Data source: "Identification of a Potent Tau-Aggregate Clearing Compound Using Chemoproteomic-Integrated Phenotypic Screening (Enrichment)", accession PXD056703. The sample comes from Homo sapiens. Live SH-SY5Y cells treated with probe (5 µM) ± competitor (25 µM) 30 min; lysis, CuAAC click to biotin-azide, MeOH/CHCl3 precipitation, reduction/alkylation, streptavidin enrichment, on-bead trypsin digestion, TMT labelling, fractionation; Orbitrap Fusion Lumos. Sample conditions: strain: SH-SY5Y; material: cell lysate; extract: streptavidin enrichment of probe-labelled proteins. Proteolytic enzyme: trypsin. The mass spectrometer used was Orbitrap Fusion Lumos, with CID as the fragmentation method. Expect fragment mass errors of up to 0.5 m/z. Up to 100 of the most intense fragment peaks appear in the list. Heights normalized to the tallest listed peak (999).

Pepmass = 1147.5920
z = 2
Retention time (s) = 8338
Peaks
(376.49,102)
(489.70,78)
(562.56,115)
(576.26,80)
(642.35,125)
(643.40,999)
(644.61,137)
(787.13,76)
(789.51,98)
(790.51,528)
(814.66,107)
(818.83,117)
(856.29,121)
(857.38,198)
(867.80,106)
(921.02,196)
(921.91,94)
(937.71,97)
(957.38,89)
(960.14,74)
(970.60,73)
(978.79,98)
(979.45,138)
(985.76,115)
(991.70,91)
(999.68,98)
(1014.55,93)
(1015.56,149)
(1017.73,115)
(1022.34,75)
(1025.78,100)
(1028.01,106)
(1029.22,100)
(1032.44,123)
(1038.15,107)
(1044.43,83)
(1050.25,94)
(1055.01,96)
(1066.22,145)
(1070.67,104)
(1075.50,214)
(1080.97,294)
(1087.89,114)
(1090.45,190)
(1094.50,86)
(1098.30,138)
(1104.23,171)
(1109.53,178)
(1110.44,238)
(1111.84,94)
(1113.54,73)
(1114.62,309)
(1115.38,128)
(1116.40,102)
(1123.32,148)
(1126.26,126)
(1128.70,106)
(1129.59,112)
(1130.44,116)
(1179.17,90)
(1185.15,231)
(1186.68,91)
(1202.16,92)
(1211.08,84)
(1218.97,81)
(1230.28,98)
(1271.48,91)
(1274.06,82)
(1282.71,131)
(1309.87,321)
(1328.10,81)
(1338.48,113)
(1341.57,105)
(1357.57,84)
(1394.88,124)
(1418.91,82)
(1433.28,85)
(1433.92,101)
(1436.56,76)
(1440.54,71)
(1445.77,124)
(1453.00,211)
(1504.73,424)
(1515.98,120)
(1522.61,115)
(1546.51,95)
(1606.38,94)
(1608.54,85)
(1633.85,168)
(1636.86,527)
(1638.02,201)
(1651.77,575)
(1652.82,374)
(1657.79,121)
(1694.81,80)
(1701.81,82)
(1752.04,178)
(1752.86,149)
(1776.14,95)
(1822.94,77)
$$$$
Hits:
  AAESLADPTEYENLFPGLK(+229.16) (confidence 0.99)
Theoretical neutral mass: 2293.1681 Da
Bond coverage: 8 of 18
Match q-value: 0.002
Observed mass: 2293.169 Da
Residues whose order the peaks leave open: A1-L5, P8-T9, Y11-E12, N13-L14, P16-K19
Fragment annotation: 643.40 (y4), 790.51 (y5), 1017.73 (y7), 1309.87 (y9), 1636.86 (y12), 1752.04 (y13), 1822.94 (y14), 856.29 (b9), 1504.73 (b14), 1651.77 (b15), 999.68 (y7-18), 1128.70 (y8-18), 1130.44 (b11-18), 1633.85 (b15-18), 1638.02 (y12 M+1), 1652.82 (b15 M+1), 1752.86 (y13 M+1)